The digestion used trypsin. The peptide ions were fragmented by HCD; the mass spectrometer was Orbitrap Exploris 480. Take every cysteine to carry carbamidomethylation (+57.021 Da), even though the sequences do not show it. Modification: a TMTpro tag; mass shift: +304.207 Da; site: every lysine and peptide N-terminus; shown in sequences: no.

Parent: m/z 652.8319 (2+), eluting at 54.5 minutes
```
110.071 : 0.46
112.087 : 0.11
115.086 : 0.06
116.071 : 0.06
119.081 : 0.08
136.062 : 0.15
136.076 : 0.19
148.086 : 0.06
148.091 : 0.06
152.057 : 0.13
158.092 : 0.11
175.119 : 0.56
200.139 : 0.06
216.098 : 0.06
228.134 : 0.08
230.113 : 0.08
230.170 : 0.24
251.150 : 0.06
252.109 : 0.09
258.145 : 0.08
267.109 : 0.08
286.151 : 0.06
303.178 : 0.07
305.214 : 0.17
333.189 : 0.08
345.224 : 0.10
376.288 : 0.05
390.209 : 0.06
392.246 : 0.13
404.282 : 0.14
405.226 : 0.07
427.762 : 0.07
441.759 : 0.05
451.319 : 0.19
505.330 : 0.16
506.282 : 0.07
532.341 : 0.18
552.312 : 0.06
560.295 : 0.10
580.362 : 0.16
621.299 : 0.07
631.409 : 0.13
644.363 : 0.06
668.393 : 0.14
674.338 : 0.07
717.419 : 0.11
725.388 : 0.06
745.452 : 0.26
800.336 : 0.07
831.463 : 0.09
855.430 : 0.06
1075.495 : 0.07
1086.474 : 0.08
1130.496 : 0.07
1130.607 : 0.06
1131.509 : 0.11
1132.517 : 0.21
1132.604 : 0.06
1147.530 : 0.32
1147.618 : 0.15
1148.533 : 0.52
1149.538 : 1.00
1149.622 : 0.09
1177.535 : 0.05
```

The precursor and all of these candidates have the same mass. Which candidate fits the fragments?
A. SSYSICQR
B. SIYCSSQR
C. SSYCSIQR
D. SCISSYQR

B (SIYCSSQR).

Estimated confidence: 0.99
Peaks accounted for: 112.087 is imm R-NH3, 136.076 is imm Y, 158.092 is y1-NH3+, 175.119 is y1+, 286.151 is y2-NH3+, 303.178 is y2+, 305.214 is whole tag, 390.209 is y3+, 392.246 is b1+, 505.330 is b2+, 668.393 is b3+, 800.336 is y6+